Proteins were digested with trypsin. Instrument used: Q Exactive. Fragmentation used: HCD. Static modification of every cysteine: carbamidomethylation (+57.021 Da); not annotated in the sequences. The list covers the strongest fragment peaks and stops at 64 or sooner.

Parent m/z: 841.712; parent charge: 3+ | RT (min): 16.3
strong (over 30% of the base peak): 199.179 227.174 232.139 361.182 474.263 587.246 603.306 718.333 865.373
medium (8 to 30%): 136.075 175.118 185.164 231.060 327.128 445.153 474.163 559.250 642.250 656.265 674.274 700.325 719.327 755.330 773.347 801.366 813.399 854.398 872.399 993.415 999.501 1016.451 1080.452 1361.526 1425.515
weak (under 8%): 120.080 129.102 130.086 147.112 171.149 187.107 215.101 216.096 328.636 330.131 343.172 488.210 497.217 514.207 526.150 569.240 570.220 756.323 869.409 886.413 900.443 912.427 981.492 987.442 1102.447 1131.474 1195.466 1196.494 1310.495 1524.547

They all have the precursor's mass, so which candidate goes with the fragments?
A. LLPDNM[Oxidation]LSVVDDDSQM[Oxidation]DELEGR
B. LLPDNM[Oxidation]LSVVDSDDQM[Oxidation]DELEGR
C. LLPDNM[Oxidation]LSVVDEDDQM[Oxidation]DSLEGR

Answer: A
b and y ions with a match: 17 for A, 15 for B and 10 for C.

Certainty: secure
Ion assignments:
| m/z | ion |
|---|---|
| 175.12 | y1 |
| 187.11 | int SV |
| 199.18 | a2 |
| 215.10 | int VD |
| 216.10 | int SQ |
| 227.17 | b2 |
| 231.06 | int DD |
| 232.14 | y2 |
| 327.13 | int PDN |
| 343.17 | y3-H2O |
| 361.18 | y3 |
| 445.15 | int VDDD |
| 474.16 | int PDNM[Oxidation] |
| 474.26 | y4 |
| 488.21 | y8-H2O++ |
| 497.22 | y8++ |
| 587.25 | int PDNM[Oxidation]L |
| 603.31 | y5 |
| 674.27 | int PDNM[Oxidation]LS |
| 700.33 | b6 |
| 718.33 | y6 |
| 801.37 | y7-CH4SO |
| 813.40 | b7 |
| 865.37 | y7 |
| 900.44 | b8 |
| 981.49 | b9-H2O |
| 993.42 | y8 |
| 999.50 | b9 |
| 1016.45 | y9-CH4SO |
| 1080.45 | y9 |
| 1195.47 | y10 |
| 1196.49 | y21-H2O++ |
| 1310.50 | y11 |
| 1361.53 | y12-CH4SO |
| 1425.52 | y12 |